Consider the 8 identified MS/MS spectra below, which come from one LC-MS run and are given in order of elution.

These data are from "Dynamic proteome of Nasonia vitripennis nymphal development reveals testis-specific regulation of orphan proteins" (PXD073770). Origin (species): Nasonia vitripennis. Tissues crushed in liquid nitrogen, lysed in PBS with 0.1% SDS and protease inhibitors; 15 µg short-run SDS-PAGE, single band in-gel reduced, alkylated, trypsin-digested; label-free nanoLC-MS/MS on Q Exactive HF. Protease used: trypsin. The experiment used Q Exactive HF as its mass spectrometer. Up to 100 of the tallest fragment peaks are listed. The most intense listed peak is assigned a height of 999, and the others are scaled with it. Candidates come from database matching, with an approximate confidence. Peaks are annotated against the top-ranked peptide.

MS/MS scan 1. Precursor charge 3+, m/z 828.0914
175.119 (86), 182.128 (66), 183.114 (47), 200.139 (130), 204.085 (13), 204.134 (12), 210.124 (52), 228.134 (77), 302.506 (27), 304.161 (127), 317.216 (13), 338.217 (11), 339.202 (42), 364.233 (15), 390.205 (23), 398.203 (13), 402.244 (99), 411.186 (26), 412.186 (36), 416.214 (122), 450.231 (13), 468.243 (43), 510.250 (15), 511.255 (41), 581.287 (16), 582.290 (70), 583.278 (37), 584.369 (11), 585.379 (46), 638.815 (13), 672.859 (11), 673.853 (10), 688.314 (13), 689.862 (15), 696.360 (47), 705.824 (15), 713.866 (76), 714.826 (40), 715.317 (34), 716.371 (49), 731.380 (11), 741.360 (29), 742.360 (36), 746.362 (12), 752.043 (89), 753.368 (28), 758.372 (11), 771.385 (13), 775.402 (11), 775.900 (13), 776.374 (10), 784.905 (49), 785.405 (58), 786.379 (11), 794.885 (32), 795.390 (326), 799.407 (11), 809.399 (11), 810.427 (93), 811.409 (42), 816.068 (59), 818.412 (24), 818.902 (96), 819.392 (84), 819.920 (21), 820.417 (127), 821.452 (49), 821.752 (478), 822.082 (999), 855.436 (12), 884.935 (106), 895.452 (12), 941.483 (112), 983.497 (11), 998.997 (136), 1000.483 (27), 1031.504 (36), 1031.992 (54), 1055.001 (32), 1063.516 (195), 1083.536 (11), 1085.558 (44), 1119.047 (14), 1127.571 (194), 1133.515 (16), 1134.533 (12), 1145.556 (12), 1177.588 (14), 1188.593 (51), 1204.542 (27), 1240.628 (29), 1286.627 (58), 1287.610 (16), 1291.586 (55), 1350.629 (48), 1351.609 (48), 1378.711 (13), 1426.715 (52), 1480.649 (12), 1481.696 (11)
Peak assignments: 175.119 is y1 +R; 402.244 is y3 +QV; 1188.593 is y10; 672.859 is y11(2+) +R; 716.371 is y12(2+) +S; 784.905 is y13(2+) +H; 820.417 is y14(2+) +A; 884.935 is y15(2+) +E; 941.483 is y16(2+) +I; 998.997 is y17(2+) +D; 1063.516 is y18(2+) +E; 1127.571 is y19(2+) +K; 752.043 is y19(3+); 228.134 is b2 +QV; 775.900 is y13-H2O(2+); 811.409 is y14-H2O(2+); 1055.001 is y18-NH3(2+); 1119.047 is y19-NH3(2+); 210.124 is b2-H2O; 338.217 is b3-H2O; 339.202 is b3-NH3; 468.243 is b4-NH3; 582.290 is b5-H2O; 583.278 is b5-NH3; 696.360 is b6-NH3; 895.452 is b8-H2O; 638.815 is b11-NH3(2+); 1031.504 is b18-H2O(2+); 1031.992 is b18-NH3(2+); 1145.556 is b20-NH3(2+); 200.139 is a2; 821.752 is prec-H2O(3+); 822.082 is prec-NH3(3+); 785.405 is y13(2+) isotope
Candidates: {"QVKEDIEAHSRPISTC[Carbamidomethyl]LDQVR with an M+1 precursor": 0.99}
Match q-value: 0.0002
Protein's organism: Nasonia vitripennis

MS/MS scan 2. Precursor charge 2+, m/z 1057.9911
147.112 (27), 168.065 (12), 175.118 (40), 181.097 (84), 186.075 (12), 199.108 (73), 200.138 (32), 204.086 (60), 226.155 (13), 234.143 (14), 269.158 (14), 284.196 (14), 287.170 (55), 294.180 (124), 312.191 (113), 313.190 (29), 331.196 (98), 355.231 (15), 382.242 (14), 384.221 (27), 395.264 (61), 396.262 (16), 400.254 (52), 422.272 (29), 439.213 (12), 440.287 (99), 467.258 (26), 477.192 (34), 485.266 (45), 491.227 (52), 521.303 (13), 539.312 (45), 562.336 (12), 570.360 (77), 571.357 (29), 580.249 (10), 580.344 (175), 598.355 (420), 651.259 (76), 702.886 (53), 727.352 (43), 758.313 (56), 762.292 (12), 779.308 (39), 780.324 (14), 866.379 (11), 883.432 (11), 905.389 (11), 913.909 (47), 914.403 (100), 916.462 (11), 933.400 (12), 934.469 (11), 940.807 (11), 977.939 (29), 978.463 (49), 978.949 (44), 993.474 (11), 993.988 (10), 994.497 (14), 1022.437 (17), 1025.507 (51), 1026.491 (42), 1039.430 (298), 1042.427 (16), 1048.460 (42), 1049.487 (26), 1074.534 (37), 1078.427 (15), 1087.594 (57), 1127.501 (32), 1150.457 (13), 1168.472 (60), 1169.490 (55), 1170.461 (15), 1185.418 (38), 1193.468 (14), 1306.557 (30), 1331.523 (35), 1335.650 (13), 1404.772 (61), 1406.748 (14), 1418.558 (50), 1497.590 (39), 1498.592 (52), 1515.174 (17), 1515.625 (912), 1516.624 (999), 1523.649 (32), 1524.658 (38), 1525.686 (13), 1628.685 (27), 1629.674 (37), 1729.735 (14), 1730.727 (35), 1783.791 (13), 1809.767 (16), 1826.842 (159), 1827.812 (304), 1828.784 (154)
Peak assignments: 147.112 is y1 +K; 234.143 is y2 +S; 331.196 is y3 +P; 491.227 is y4 +C[Carbamidomethyl]; 651.259 is y5 +C[Carbamidomethyl]; 779.308 is y6 +Q; 1039.430 is y8 +PY; 1168.472 is y9 +E; 1331.523 is y10 +Y; 1418.558 is y11 +S; 1515.625 is y12 +P; 758.313 is y12(2+); 1628.685 is y13 +I; 1729.735 is y14 +T; 1826.842 is y15 +P; 913.909 is y15(2+); 977.939 is y16(2+) +K; 287.170 is b3 +SAK; 384.221 is b4 +P; 485.266 is b5 +T; 598.355 is b6 +I; 1074.534 is b10; 313.190 is y3-H2O; 762.292 is y6-NH3; 1150.457 is y9-H2O; 1497.590 is y12-H2O; 1498.592 is y12-NH3; 1809.767 is y15-NH3; 905.389 is y15-NH3(2+); 269.158 is b3-H2O; 467.258 is b5-H2O; 580.344 is b6-H2O; 570.360 is a6; 1048.460 is prec-NH3(2+); 181.097 is internal-PT-H2O; 199.108 is internal-PT; 200.138 is internal-AK; 226.155 is internal-KP; 294.180 is internal-PTI-H2O; 312.191 is internal-PTI; 440.287 is internal-KPTI; 914.403 is y15(2+) isotope; 1516.624 is y12 isotope; 1629.674 is y13 isotope; 1730.727 is y14 isotope
Candidates: {"SAKPTIPSYEPYQC[Carbamidomethyl]C[Carbamidomethyl]PSK with an M+2 precursor": 0.99}
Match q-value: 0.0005
Protein's organism: Nasonia vitripennis

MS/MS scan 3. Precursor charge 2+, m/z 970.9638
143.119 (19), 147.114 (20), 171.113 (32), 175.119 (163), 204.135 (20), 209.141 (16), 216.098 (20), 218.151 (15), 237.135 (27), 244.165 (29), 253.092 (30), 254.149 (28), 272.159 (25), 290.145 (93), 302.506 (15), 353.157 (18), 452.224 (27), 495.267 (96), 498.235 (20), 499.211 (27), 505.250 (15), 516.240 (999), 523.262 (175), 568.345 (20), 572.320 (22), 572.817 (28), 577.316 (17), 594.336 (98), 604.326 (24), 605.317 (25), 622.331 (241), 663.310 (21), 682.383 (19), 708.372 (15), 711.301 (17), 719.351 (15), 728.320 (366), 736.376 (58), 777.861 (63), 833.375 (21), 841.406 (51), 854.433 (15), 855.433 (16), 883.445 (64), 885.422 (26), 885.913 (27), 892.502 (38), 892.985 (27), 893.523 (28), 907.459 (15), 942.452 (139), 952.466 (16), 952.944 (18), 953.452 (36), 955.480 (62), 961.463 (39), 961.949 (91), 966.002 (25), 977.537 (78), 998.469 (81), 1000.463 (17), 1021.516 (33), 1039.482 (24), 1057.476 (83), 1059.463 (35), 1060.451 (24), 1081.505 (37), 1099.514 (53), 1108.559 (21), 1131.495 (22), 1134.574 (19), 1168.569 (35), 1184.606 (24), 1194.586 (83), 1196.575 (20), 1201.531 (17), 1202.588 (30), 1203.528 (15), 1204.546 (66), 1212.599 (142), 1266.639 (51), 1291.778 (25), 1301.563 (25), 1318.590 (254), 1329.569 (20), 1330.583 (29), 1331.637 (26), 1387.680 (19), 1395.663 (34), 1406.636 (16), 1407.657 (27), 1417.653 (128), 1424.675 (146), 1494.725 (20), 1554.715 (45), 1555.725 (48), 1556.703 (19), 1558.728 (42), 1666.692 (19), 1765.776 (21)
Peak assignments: 175.119 is y1 +R; 290.145 is y2 +D; 516.240 is y4 +PE; 728.320 is y6 +PD; 841.406 is y7 +I; 942.452 is y8 +T; 1057.476 is y9 +D; 1204.546 is y10 +F; 1318.590 is y11 +N; 1417.653 is y12 +V; 1554.715 is y13 +H; 777.861 is y13(2+); 171.113 is b2 +GL; 523.262 is b5 +SQH; 622.331 is b6 +V; 736.376 is b7 +N; 883.445 is b8 +F; 998.469 is b9 +D; 1099.514 is b10 +T; 1212.599 is b11 +I; 1424.675 is b13 +PD; 498.235 is y4-H2O; 499.211 is y4-NH3; 1301.563 is y11-NH3; 833.375 is y14-NH3(2+); 505.250 is b5-H2O; 604.326 is b6-H2O; 719.351 is b7-NH3; 1081.505 is b10-H2O; 1194.586 is b11-H2O; 1407.657 is b13-NH3; 143.119 is a2; 495.267 is a5; 594.336 is a6; 1184.606 is a11; 961.463 is prec-H2O(2+); 961.949 is prec-NH3(2+); 209.141 is internal-HV-CO; 216.098 is internal-SQ; 237.135 is internal-HV; 353.157 is internal-SQH; 452.224 is internal-SQHV; 1555.725 is y13 isotope
Candidates: {"GLSQHVNFDTIPDPEDR with an M+1 precursor": 0.99}
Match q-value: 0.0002

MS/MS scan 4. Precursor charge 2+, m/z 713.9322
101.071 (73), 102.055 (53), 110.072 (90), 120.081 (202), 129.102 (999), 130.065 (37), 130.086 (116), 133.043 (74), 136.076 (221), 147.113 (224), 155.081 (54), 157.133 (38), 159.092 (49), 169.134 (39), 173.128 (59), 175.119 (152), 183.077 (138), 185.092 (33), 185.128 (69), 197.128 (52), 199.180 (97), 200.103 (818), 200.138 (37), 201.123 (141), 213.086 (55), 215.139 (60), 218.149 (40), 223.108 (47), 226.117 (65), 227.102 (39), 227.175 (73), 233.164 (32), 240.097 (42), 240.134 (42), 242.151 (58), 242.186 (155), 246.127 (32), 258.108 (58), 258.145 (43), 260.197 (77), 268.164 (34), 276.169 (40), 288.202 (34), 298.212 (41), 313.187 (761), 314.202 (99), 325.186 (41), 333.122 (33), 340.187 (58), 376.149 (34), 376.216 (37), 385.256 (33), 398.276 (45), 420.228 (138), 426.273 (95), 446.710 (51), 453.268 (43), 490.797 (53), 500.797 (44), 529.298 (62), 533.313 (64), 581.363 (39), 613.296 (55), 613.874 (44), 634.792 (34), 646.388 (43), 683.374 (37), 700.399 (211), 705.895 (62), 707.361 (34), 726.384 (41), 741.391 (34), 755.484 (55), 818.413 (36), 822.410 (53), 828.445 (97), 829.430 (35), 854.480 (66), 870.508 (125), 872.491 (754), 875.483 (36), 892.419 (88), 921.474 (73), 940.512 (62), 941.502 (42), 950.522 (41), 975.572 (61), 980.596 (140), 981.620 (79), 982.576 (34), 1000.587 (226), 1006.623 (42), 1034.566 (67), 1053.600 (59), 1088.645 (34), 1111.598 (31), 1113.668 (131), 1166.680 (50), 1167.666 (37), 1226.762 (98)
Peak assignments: 147.113 is y1 +K; 260.197 is y2 +L; 420.228 is y3 +C[Carbamidomethyl]; 533.313 is y4 +L; 646.388 is y5 +L; 872.491 is y7 +PE; 1000.587 is y8 +K; 500.797 is y8(2+); 1113.668 is y9 +L; 1226.762 is y10 +L; 613.874 is y10(2+); 200.103 is b2 +AQ; 313.187 is b3 +L; 426.273 is b4 +L; 1006.623 is b9; 129.102 is y1-H2O; 130.086 is y1-NH3; 242.186 is y2-H2O; 854.480 is y7-H2O; 982.576 is y8-H2O; 183.077 is b2-NH3; 398.276 is a4; 340.187 is internal-PEL; 453.268 is internal-PELL; 726.384 is internal-PELLC[Carbamidomethyl]L; 101.071 is imm Q; 102.055 is imm E; 133.043 is imm C(cam)
Candidates: {"AQLLKPELLC[Carbamidomethyl]LK with an M+1 precursor": 0.99}
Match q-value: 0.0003
Protein's organism: Nasonia vitripennis

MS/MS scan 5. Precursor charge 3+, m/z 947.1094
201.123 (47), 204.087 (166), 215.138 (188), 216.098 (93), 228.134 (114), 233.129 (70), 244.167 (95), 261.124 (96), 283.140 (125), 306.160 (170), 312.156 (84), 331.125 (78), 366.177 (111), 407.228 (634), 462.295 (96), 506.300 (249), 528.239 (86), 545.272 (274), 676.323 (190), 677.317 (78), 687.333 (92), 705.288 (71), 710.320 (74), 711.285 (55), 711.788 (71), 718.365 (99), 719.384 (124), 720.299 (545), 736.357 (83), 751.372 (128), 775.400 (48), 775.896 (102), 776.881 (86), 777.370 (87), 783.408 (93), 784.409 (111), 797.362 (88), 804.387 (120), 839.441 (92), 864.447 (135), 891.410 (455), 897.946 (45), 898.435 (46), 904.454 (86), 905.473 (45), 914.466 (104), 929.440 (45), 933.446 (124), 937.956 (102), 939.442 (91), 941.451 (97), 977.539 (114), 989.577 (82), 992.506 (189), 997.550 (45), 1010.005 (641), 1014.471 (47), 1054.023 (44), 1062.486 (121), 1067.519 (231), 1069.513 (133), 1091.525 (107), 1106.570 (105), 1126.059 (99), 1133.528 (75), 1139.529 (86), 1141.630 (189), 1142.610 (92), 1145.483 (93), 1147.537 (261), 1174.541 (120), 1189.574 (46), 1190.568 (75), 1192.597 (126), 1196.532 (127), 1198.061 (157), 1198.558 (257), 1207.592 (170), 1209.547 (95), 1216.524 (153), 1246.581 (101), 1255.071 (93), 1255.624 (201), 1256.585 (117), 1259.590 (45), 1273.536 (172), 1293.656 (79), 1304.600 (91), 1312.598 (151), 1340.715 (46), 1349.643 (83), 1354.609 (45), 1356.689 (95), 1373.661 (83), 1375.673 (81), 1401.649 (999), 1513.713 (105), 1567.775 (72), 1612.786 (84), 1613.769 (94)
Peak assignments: 407.228 is y3 +PYK; 506.300 is y4 +V; 905.473 is y8; 992.506 is y9 +S; 1293.656 is y12 +TSL; 839.441 is y15(2+) +IRD; 1010.005 is y18(2+) +PDE; 1067.519 is y19(2+) +D; 1147.537 is y20(2+) +C[Carbamidomethyl]; 1198.061 is y21(2+) +T; 1255.071 is y22(2+) +N; 1312.598 is y23(2+) +D; 215.138 is b2 +LT; 705.288 is b6; 1246.581 is y22-NH3(2+); 1354.609 is y24-NH3(2+); 312.156 is b3-H2O; 528.239 is b5-NH3; 331.125 is internal-TDN; 1198.558 is y21(2+) isotope
Candidates: {"LTDNTC[Carbamidomethyl]DPDEIRDTSLSGINDVPYK with an M+1 precursor": 0.99}
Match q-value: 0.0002
Protein's organism: Nasonia vitripennis

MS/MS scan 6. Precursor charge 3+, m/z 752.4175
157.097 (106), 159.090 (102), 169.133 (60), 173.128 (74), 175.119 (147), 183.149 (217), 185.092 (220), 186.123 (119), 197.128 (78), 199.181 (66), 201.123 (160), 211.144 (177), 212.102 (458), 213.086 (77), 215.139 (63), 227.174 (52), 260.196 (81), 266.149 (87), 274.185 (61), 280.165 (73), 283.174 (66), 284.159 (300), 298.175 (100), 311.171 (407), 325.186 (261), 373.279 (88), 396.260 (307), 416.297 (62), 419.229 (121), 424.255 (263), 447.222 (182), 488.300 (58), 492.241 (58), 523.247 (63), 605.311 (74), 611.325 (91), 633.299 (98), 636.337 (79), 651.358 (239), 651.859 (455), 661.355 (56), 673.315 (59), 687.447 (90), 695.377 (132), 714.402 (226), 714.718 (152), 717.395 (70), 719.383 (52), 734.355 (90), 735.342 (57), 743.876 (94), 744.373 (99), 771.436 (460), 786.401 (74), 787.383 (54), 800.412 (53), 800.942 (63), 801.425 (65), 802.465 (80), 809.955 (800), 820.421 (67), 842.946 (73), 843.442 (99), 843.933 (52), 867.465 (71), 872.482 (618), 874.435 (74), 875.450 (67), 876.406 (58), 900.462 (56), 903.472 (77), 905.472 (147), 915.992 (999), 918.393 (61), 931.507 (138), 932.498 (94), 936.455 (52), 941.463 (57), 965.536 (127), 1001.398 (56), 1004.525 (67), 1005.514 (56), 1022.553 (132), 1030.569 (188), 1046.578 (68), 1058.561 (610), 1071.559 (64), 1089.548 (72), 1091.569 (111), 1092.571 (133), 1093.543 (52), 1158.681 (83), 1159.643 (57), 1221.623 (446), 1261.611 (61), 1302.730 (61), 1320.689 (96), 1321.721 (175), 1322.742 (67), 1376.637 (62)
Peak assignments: 260.196 is y2 +LK; 373.279 is y3 +L; 488.300 is y4 +D; 687.447 is y6 +AK; 802.465 is y7 +D; 931.507 is y8 +E; 1030.569 is y9 +V; 1158.681 is y10 +K; 1321.721 is y11 +Y; 809.955 is y14(2+) +PSI; 867.465 is y15(2+) +D; 915.992 is y16(2+) +P; 965.536 is y17(2+) +V; 1022.553 is y18(2+) +N; 211.144 is b2 +LP; 325.186 is b3 +N; 424.255 is b4 +V; 636.337 is b6 +PD; 820.421 is b8 +PS; 800.942 is y14-H2O(2+); 875.450 is b16-NH3(2+); 183.149 is a2; 396.260 is a4; 280.165 is internal-PSI-H2O; 298.175 is internal-PSI; 311.171 is internal-PNV; 523.247 is internal-PNVPD; 673.315 is internal-PDPSIY
Candidates: {"LPNVPDPSIYKVEDAKDLLK with an M+1 precursor": 0.99}
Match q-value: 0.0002
Protein's organism: Nasonia vitripennis

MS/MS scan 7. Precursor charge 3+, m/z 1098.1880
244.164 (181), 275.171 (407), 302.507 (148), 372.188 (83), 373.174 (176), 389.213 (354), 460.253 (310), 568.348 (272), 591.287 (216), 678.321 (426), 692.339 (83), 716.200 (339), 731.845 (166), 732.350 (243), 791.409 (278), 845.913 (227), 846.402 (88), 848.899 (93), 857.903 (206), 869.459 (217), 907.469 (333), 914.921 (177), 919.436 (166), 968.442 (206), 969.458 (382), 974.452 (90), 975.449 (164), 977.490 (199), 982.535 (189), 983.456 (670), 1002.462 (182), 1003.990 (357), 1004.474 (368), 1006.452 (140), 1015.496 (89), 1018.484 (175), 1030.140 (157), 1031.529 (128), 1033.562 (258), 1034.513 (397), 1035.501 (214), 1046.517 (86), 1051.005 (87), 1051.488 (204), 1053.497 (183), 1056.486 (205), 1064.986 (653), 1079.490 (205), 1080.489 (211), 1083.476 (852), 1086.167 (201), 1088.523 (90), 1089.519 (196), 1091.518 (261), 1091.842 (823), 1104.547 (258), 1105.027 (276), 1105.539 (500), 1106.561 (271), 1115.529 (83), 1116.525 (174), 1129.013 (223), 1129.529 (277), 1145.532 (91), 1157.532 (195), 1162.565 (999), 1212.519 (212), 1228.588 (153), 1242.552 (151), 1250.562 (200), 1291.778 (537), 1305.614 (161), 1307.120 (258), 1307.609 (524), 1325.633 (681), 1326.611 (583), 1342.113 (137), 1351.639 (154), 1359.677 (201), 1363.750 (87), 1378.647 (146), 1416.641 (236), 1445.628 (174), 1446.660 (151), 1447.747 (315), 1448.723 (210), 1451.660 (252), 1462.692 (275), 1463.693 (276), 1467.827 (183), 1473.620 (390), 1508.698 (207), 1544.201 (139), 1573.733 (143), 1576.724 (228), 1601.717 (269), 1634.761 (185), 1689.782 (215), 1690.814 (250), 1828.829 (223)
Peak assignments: 275.171 is y3 +AGK; 389.213 is y4 +N; 460.253 is y5 +A; 591.287 is y6 +M; 678.321 is y7 +S; 791.409 is y8 +L; 977.490 is y9 +W; 1034.513 is y10 +G; 1105.539 is y11 +A; 1162.565 is y12 +G; 1325.633 is y13 +Y; 1462.692 is y14 +H; 731.845 is y14(2+); 1576.724 is y15 +N; 1104.547 is y20(2+); 692.339 is b6; 968.442 is b8 +FE; 1083.476 is b9 +D; 1212.519 is b10 +E; 1473.620 is b12 +NF; 1601.717 is b13 +K; 857.903 is b14(2+) +L; 1828.829 is b15 +N; 914.921 is b15(2+); 983.456 is b16(2+) +H; 1064.986 is b17(2+) +Y; 1129.013 is b19(2+) +GA; 1157.532 is b20(2+) +G; 1250.562 is b21(2+) +W; 1307.120 is b22(2+) +L; 1451.660 is b25(2+) +SMA; 1508.698 is b26(2+) +N; 1544.201 is b27(2+) +A; 372.188 is y4-NH3; 1088.523 is y11-NH3; 1145.532 is y12-NH3; 1307.609 is y13-H2O; 848.899 is b14-H2O(2+); 974.452 is b16-H2O(2+); 1056.486 is b17-NH3(2+); 1342.113 is b23-NH3(2+); 1445.628 is a12; 1573.733 is a13; 1091.518 is prec-H2O(3+); 1091.842 is prec-NH3(3+); 732.350 is y14(2+) isotope; 1089.519 is y11-NH3 isotope; 1463.693 is y14 isotope
Candidates: {"SIYGDRFEDENFKLNHYGAGWLSMANAGK with an M+2 precursor": 0.99}
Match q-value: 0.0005
Protein's organism: Nasonia vitripennis

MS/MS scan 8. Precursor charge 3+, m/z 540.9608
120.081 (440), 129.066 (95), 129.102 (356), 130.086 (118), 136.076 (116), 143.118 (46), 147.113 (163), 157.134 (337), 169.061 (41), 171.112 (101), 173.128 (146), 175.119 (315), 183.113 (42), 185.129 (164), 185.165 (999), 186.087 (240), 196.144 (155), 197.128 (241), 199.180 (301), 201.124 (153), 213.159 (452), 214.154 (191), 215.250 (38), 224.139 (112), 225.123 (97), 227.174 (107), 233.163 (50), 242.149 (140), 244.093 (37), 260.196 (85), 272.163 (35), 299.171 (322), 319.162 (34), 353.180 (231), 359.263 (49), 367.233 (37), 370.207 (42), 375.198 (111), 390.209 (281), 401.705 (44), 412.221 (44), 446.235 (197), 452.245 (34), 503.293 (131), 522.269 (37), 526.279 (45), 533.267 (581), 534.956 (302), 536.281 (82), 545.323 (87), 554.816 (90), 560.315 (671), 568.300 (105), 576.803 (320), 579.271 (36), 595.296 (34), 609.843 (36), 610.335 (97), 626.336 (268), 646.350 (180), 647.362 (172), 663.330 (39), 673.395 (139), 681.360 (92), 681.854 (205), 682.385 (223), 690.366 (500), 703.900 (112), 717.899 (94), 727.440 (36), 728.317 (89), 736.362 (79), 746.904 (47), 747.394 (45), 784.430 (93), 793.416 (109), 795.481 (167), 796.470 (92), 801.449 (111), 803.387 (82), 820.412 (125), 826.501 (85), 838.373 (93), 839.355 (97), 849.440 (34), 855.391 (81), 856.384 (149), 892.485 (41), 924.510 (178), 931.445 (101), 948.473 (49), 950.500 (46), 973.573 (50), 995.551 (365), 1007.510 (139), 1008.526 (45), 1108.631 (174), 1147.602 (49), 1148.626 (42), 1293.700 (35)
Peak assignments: 175.119 is y1 +R; 390.209 is y3 +SQ; 503.293 is y4 +I; 560.315 is y5 +G; 673.395 is y6 +L; 801.449 is y7 +Q; 526.279 is y9(2+) +LD[Cation:Na]; 576.803 is y10(2+) +T; 626.336 is y11(2+) +V; 690.366 is y12(2+) +Q; 746.904 is y13(2+) +L; 242.149 is b2 +QL; 370.207 is b3 +Q; 820.412 is b7; 948.473 is b8 +Q; 784.430 is y7-NH3; 681.360 is y12-H2O(2+); 681.854 is y12-NH3(2+); 224.139 is b2-H2O; 225.123 is b2-NH3; 353.180 is b3-NH3; 452.245 is b4-NH3; 803.387 is b7-NH3; 931.445 is b8-NH3; 214.154 is a2; 534.956 is prec-H2O(3+); 299.171 is internal-QLG
Candidates: {"QLQVTLDQLGISQR, carrying a sodium ion in place of a proton (+21.982 Da) at an undetermined site": 0.90}
Protein's organism: Nasonia vitripennis